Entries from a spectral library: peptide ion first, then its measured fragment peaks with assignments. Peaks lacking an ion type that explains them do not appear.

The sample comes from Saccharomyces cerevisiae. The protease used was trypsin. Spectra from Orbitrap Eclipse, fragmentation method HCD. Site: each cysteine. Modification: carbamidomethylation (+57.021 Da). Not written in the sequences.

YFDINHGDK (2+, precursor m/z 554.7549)
(277.119 5) = y5-NH3++
(283.143 73) = a2+
(311.137 8) = b2+
(319.159 7) = y3+
(399.685 5) = y7++
(426.165 10) = b3+
(456.217 14) = y4+
(473.222 15) = y8++
(546.239 5) = precursor-NH3++
(570.258 18) = y5+
(683.343 20) = y6+
(780.360 7) = y7-H2O+
(781.350 13) = y7-NH3+
(798.371 100) = y7+
(945.435 40) = y8+
(962.393 4) = b8+
Assignment confidence: 99%

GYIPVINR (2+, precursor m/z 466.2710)
(175.118 7) = y1+
(193.096 18) = a2+
(197.127 6) = int. PV
(221.091 17) = b2+
(299.687 25) = y5++
(402.246 9) = y3+
(501.315 9) = y4+
(598.366 100) = y5+
Assignment confidence: 99%

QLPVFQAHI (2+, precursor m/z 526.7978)
(169.133 22) = int. PV-CO
(197.127 42) = int. PV
(214.154 65) = a2+
(224.138 24) = b2-H2O+
(242.148 12) = b2+
(269.160 20) = y2+
(340.199 13) = y3+
(347.174 9) = int. FQA
(406.226 38) = y7++
(517.787 10) = precursor-H2O++
(615.323 39) = y5+
(680.350 23) = int. PVFQAH
(714.393 15) = y6+
(811.444 100) = y7+
Assignment confidence: 99%

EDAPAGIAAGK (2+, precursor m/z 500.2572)
(169.097 6) = int. AP
(186.123 3) = y2-H2O+
(204.133 13) = y2+
(217.080 6) = a2+
(226.119 3) = int. PAG
(227.065 17) = b2-H2O+
(245.076 26) = b2+
(275.170 9) = y3+
(298.103 6) = b3-H2O+
(316.115 5) = b3+
(339.201 5) = int. PAGI
(342.704 100) = y8++
(346.207 30) = y4+
(378.222 7) = y9++
(395.156 12) = b4-H2O+
(410.236 6) = int. PAGIA
(459.294 6) = y5+
(466.192 7) = b5-H2O+
(481.276 6) = int. PAGIAA
(516.312 46) = y6+
(523.212 6) = b6-H2O+
(587.350 40) = y7+
(684.402 83) = y8+
(755.438 20) = y9+
Assignment confidence: 99%

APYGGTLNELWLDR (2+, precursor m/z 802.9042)
(169.096 30) = b2+
(175.118 18) = y1+
(233.127 24) = int. PY-CO
(261.122 31) = int. PY
(403.229 22) = y3+
(589.308 29) = y4+
(702.387 18) = y5+
(767.385 43) = y13++
(767.891 71) = y13++ 13C
(945.475 45) = y7+
(1058.559 34) = y8+
(1159.591 26) = y9+
(1273.651 100) = y11+
(1436.696 50) = y12+
(1437.708 54) = y12+ 13C
Assignment confidence: 99%